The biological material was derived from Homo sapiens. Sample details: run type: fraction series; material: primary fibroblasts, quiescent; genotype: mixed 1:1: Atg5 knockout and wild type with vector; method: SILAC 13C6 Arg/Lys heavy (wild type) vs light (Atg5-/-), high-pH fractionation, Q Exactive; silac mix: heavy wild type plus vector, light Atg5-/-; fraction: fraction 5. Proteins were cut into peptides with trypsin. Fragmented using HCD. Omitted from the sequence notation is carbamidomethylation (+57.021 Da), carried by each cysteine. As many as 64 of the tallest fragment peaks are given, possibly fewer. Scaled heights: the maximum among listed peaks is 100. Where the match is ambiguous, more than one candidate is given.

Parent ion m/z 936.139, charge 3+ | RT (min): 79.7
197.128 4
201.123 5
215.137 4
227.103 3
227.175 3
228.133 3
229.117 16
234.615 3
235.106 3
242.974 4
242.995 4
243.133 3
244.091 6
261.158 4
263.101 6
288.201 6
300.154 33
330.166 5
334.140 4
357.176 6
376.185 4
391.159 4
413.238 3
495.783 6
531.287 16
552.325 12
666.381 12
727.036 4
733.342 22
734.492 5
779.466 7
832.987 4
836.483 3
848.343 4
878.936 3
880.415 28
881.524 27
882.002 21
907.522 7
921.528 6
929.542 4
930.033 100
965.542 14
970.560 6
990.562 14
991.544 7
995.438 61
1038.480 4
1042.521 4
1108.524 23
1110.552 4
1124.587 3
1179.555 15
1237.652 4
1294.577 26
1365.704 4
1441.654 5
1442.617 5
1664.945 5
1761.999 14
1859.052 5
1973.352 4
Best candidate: IPVIENLGATLDQFDAIDFSDNEIR picked at isotope +1, 90%
Mods: none; Formula: C124H193N31O43; Explained intensity: 47%; Bond coverage: 13 of 24; From protein: U2 small nuclear ribonucleoprotein A' (SNRPA1, P09661); Protein's organism: Homo sapiens; Observed mass: 2805.395 Da (M+1 peak)
Peaks accounted for:
| m/z | ion |
|---|---|
| 288.201 | y2 |
| 300.154 | int. DAI |
| 330.166 | int. TLD |
| 334.140 | int. FDA |
| 357.176 | int. IEN |
| 376.185 | int. IDF |
| 391.159 | int. DQF |
| 531.287 | y4 |
| 666.381 | b6 |
| 733.342 | y6 |
| 779.466 | b7 |
| 836.483 | b8 |
| 880.415 | y7 |
| 907.522 | b9 |
| 990.562 | b10-H2O |
| 991.544 | b10-NH3 |
| 995.438 | y8 |
| 1108.524 | y9 |
| 1179.555 | y10 |
| 1294.577 | y11 |
| 1441.654 | y12 |